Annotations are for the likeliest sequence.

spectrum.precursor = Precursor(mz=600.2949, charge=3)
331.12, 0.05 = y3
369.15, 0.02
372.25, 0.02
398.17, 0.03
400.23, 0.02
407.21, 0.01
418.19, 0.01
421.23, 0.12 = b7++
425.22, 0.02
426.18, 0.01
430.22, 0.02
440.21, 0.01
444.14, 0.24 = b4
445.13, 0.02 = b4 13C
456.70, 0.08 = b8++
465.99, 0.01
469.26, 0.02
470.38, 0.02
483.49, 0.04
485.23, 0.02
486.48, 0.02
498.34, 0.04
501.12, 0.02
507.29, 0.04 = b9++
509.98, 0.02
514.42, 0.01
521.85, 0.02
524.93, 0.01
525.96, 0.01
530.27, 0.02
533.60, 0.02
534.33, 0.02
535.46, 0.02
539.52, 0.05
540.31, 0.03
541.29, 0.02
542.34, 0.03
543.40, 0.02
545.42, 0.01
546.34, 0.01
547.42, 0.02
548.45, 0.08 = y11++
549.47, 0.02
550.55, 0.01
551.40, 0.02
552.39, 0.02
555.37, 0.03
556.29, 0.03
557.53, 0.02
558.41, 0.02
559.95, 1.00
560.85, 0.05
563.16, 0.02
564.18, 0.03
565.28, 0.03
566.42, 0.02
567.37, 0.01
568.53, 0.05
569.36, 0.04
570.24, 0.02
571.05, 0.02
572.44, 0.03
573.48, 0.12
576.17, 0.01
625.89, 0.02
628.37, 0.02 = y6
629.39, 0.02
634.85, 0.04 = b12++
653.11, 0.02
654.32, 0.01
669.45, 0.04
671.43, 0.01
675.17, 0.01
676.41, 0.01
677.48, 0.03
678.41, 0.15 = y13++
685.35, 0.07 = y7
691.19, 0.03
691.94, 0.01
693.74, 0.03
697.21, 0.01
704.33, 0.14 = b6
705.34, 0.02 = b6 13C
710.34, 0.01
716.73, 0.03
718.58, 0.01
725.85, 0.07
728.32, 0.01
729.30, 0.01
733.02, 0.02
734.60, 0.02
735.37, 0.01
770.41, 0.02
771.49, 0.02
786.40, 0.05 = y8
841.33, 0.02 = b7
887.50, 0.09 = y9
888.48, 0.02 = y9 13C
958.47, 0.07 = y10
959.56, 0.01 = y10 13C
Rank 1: [+27.9949]-GRSDPYHATTGPLSPSK (confidence 50%) / GRS[+27.9949]DPYHATTGPLSPSK (confidence 30%)
Precursor neutral mass: 1797.863 Da

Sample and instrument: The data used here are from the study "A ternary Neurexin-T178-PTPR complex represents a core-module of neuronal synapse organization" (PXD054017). Species in the dataset: Mus musculus and Rattus norvegicus. Recorded for this sample: material: brain membrane fraction; treatment: affinity purification with anti-GBRG2; method: Orbitrap Elite, CID top10. The sample was digested using trypsin. Fragmentation was done with CID. Fragment tolerance: 0.5 m/z.